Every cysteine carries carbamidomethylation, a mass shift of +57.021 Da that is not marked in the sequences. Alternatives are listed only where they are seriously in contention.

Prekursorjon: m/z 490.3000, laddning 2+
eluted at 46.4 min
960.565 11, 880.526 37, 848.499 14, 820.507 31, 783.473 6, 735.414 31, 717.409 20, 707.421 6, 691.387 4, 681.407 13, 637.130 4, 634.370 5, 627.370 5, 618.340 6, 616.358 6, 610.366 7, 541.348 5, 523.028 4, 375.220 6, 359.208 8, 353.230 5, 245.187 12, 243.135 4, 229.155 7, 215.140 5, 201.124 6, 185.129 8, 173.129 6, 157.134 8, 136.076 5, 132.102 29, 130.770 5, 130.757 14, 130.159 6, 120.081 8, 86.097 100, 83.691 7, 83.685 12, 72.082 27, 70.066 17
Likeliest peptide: VPRPPSTLL
How sure: firm, 99%
Modified residues: none; Formula: C45H78N12O12; Error: -0.8 ppm; Measured neutral mass: 978.585 Da; Order not shown by the fragments: P4-S6
Interpreted peaks:
132.102 y1
245.187 y2
627.370 y6
783.473 y7
880.526 y8
353.230 b3
634.370 b6
735.414 b7
848.499 b8
616.358 b6-H2O
717.409 b7-H2O
359.208 b7-H2O(2+)
707.421 a7
820.507 a8
215.140 int(TL)
70.066 imm P
72.082 imm V
86.097 imm L/I

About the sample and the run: Taxonomy: Homo sapiens. The sample: strain: hiPSC22; material: cells; treatment: interferon gamma; dose: 40 ng/mL; time: 72 hours; extract: MHC class I immunoprecipitation (W6/32). Protease treatment was omitted before the peptides were measured. MS instrument: Q Exactive HF.